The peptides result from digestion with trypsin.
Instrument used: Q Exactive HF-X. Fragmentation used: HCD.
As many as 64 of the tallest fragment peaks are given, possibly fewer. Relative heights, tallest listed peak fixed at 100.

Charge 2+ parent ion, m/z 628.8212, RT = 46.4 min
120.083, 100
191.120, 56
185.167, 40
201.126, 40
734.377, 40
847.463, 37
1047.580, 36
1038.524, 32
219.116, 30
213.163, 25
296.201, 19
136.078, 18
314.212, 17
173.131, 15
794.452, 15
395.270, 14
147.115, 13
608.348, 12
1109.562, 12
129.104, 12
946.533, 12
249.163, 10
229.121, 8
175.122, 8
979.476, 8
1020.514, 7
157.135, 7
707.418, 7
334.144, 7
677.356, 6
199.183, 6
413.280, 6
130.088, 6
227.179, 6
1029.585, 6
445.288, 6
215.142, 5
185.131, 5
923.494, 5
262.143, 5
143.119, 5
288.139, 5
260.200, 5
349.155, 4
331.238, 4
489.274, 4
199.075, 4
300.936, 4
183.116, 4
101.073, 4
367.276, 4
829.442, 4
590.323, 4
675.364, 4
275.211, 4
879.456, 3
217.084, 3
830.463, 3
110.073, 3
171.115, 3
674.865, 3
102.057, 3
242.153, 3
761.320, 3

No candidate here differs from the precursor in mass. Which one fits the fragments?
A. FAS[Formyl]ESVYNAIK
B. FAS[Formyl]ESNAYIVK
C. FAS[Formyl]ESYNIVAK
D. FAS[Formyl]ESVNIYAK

A, sequence FAS[Formyl]ESVYNAIK.

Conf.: highly likely
Marked peaks: 147.115 (y1+), 260.200 (y2+), 331.238 (y3+), 445.288 (y4+), 608.348 (y5+), 707.418 (y6+), 794.452 (y7+), 923.494 (y8+), 1038.524 (y9+), 1109.562 (y10+), 219.116 (b2+), 334.144 (b3+), 129.104 (y1-H2O+), 130.088 (y1-NH3+), 314.212 (y3-NH3+), 1020.514 (y9-H2O+), 191.120 (a2+), 157.135 (int. AI-CO), 185.131 (int. AI), 199.075 (int. ES-H2O), 217.084 (int. ES), 349.155 (int. YNA), 102.057 (Imm-E), 120.083 (Imm-F), 136.078 (Imm-Y)